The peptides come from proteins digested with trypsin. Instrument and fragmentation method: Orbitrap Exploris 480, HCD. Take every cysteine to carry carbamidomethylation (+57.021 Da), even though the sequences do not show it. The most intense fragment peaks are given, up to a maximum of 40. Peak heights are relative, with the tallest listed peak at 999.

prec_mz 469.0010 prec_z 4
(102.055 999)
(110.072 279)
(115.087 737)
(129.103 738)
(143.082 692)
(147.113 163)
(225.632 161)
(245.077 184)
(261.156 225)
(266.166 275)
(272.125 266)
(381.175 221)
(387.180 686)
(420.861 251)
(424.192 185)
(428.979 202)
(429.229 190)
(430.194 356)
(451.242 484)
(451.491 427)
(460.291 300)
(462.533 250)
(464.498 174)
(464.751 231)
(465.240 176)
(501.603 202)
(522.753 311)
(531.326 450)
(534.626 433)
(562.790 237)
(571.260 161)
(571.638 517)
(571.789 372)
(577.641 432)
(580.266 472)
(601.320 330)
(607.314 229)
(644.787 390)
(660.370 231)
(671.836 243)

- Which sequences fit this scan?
  AAEVKDRAAETAEAAKNK [near certain, 99%]

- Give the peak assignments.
  102.055: E immonium; 129.103: y1-18; 115.087: a2; 143.082: b2; 451.242: y17^4+; 531.326: y5; 534.626: y15^3+; 577.641: y16^3+; 451.491: y17^4+ M+1; 571.789: b11^2+; 601.320: y17^3+; 460.291: y4; 266.166: y5^2+; 272.125: b3; 671.836: b13^2+; 562.790: b11-18^2+; 464.751: prec-18^4+ M+1; 660.370: y6; 607.314: b12^2+; 261.156: y2; 501.603: y14^3+; 464.498: prec-18^4+; 147.113: y1